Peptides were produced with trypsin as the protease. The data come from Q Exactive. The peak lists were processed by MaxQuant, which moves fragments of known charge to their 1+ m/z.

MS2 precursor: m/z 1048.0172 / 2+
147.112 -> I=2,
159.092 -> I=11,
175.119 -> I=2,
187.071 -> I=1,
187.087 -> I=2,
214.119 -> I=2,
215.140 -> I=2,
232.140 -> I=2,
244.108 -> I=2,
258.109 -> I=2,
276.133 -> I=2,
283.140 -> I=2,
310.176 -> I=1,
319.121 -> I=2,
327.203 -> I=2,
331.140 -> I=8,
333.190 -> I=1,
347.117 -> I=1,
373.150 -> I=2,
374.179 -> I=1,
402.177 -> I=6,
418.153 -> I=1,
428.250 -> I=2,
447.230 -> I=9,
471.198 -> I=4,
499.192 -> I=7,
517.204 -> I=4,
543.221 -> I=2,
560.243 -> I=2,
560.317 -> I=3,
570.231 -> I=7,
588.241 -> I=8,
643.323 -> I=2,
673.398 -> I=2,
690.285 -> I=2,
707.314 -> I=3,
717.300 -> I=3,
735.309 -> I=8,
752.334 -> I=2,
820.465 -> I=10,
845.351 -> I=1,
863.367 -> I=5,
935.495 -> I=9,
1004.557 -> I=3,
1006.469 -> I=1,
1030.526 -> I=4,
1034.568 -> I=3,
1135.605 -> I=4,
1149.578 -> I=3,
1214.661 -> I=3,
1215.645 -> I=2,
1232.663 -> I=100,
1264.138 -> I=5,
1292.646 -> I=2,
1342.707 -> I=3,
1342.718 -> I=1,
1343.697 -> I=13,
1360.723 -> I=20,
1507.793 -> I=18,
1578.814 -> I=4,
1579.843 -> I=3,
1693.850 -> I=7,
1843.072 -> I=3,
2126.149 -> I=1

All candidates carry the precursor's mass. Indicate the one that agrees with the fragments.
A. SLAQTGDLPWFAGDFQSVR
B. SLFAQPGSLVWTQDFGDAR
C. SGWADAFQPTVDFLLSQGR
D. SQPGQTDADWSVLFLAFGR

The peptide is SGWADAFQPTVDFLLSQGR (C). Ion types: b and y; matched: 1 for A, 1 for B, 20 for C and 2 for D.

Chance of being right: 0.99
Fragment ions:
159.092	Imm-W
175.119	y1
187.071	internal AD
232.140	y2
244.108	internal GW
258.109	internal ADA
276.133	internal FQ
331.140	b3
373.150	internal WAD
374.179	a4
402.177	b4
447.230	y4
499.192	b5-H2O
517.204	b5
560.243	a6
560.317	y5
570.231	b6-H2O
588.241	b6
673.398	y6
707.314	a7
717.300	b7-H2O
735.309	b7
820.465	y7
845.351	b8-H2O
863.367	b8
935.495	y8
1034.568	y9
1135.605	y10
1214.661	y11-H2O
1215.645	y11-NH3
1232.663	y11
1342.707	y12-H2O
1343.697	y12-NH3
1360.723	y12
1507.793	y13
1578.814	y14
1693.850	y15